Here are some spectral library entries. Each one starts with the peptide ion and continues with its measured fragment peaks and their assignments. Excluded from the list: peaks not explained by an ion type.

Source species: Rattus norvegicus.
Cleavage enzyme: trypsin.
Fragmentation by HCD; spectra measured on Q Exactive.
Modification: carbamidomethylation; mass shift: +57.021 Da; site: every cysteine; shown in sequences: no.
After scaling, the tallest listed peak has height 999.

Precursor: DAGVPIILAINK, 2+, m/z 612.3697
147.11 87 y1
159.08 154 a2
187.07 351 b2
244.09 743 b3
261.16 999 y2
374.24 248 y3
445.27 76 y4
671.44 91 y6
881.58 371 y8
Est. probability: 99%

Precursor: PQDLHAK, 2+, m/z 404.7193
147.11 929 y1
200.14 106 y2-H2O
201.12 91 y2-NH3
218.15 475 y2
322.19 572 internal LHA
337.20 101 y3-H2O
341.14 360 b3
355.21 651 y3
396.21 100 p-NH3++
454.23 181 b4
468.29 209 y4
494.24 301 internal QDLH
563.29 87 a5
591.28 93 b5
694.35 217 y6-NH3
711.38 999 y6
Est. probability: 95%

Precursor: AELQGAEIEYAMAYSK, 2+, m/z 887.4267
147.11 228 y1
173.09 414 a2
201.09 999 b2
234.15 157 y2
242.15 432 internal LQ
258.11 118 internal GAE
314.17 321 b3
397.21 162 y3
468.24 278 y4
599.29 293 y5
670.32 182 y6
833.38 223 y7
962.42 226 y8
1075.51 293 y9
1204.55 254 y10
1332.62 537 y12
Est. probability: 99%

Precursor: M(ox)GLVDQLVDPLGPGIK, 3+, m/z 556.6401
147.11 289 y1
215.10 211 internal VD
290.15 205 a3
318.15 432 b3
414.27 257 y4
417.22 169 b4
471.29 605 y5
514.24 158 b5-H2O
660.30 442 b6
681.43 999 y7
756.35 181 b7-NH3
773.39 255 b7
796.45 706 y8
895.53 339 y9
Est. probability: 99%